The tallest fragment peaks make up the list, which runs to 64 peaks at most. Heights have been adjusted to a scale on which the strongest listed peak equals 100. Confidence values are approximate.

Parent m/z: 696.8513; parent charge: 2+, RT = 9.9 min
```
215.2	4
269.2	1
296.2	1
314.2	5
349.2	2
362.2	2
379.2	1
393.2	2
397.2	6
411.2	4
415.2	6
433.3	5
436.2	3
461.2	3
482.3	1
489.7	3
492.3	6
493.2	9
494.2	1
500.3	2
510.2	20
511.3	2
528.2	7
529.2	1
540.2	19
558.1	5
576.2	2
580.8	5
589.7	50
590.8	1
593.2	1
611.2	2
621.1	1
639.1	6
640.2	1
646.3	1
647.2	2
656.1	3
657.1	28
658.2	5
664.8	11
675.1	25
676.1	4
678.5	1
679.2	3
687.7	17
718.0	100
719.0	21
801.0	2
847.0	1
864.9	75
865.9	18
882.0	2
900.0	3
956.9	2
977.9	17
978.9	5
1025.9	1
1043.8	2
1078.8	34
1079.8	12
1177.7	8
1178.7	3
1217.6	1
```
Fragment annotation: 215.2 (b2) | 314.2 (b3) | 349.2 (y2) | 397.2 (b4-18) | 415.2 (b4) | 433.3 (y7(2+)) | 436.2 (y3) | 489.7 (y8(2+)) | 493.2 (y4) | 494.2 (y4+i) | 500.3 (a5) | 510.2 (b5-18) | 511.3 (b5-18+i) | 528.2 (b5) | 529.2 (b5+i) | 540.2 (y9(2+)) | 589.7 (y10(2+)) | 657.1 (b6-18) | 658.2 (b6-18+i) | 675.1 (b6) | 676.1 (b6+i) | 687.7 (p-18(2+)) | 718.0 (y6) | 719.0 (y6+i) | 864.9 (y7) | 865.9 (y7+i)
Top hit: TLVTIM[Oxidation]PQGSC[Propionamide]R
Reliability: confident
Close rivals: none found
Molecular formula: C57H101N17O19S2
Monoisotopic mass: 1391.6901 Da
Intensity explained: 73%
Bond coverage: 8 of 11
Protein: Cartilage intermediate layer protein 2 (CILP2, Q8IUL8)
Position in protein: 1008-1019
Order taken from the database: T1-L2, P7-Q8, C11-R12

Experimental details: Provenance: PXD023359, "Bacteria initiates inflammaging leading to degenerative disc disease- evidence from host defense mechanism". Taxonomy: Homo sapiens. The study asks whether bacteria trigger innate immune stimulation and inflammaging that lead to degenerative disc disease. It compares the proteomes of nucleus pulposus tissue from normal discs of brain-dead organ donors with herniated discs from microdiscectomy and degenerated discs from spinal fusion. The peptides result from digestion with trypsin. Which instrument and fragmentation? LTQ Orbitrap Velos and CID. Fragment tolerance: 0.5 m/z.